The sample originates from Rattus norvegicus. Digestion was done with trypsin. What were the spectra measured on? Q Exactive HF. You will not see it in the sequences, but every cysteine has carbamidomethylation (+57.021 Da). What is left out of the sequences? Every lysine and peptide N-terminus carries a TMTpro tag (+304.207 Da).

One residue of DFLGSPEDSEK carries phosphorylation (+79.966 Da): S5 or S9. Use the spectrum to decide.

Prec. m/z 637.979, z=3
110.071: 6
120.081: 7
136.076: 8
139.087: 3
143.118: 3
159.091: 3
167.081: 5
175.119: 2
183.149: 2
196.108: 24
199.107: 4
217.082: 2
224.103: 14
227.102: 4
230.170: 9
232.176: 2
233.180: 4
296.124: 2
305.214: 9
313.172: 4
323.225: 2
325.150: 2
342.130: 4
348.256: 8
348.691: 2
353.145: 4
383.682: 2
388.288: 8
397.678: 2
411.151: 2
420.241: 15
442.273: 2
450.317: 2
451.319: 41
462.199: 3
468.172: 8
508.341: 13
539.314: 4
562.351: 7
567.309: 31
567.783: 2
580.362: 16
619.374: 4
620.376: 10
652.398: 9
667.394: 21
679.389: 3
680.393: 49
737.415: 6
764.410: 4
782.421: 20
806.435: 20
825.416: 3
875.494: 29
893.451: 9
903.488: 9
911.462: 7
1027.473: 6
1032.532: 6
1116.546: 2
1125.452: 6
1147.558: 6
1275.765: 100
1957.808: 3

Evidence: y3+ at 667.394, y4+ at 782.421 and y5+ at 911.462. Fits S5. Does not fit S9. It is on S5, making the peptide DFLGS(+79.97)PEDSEK.

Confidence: almost certain
Peak annotations: 680.39 (b3+); 451.32 (y1+); 567.31 (b2+); 667.39 (y3+); 806.44 (b5-H3PO4+); 782.42 (y4+); 580.36 (y2+); 420.24 (b1+); 903.49 (b6-H3PO4+); 652.40 (a3+); 305.21 (intact tag); 893.45 (y5-H2O+); 911.46 (y5+); 562.35 (y2-H2O+); 120.08 (Imm-F); 737.42 (b4+); 1147.56 (b8-H3PO4+); 1032.53 (b7-H3PO4+); 764.41 (y4-H2O+); 227.10 (int(PE)); 199.11 (int(PE-CO)); 539.31 (a2+); 342.13 (int(PED)); 567.78 (y8-H3PO4++); 217.08 (int(SE))